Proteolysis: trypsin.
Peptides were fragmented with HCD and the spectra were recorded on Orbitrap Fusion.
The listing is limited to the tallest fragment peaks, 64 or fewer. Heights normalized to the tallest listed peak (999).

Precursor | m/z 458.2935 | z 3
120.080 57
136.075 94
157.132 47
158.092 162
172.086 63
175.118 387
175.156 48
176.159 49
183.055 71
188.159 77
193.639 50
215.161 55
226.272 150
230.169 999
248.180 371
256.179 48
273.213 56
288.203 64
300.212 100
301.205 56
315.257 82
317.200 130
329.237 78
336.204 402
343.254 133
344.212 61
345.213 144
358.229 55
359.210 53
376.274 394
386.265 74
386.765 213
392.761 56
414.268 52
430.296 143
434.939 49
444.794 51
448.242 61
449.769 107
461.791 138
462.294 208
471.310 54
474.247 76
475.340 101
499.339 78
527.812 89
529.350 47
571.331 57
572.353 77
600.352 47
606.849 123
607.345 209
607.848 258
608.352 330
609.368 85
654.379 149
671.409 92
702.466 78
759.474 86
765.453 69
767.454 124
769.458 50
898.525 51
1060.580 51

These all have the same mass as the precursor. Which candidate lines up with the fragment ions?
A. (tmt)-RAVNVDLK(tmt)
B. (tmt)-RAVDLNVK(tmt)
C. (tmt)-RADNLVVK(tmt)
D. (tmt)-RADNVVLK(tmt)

B fits best. Matched fragment ions of the b and y series: 3 for A, 9 for B, 6 for C and 3 for D.

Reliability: high, 85%
Ion assignments: 230.169 [cleaved tag], 336.204 [b4++], 376.274 [y1+], 654.379 [b4-NH3+], 767.454 [b5-NH3+], 449.769 [b6++], 475.340 [y2+], 671.409 [b4+], 702.466 [y4+], 572.353 [y3-NH3+], 386.265 [b1+], 898.525 [b6+], 193.639 [b1++]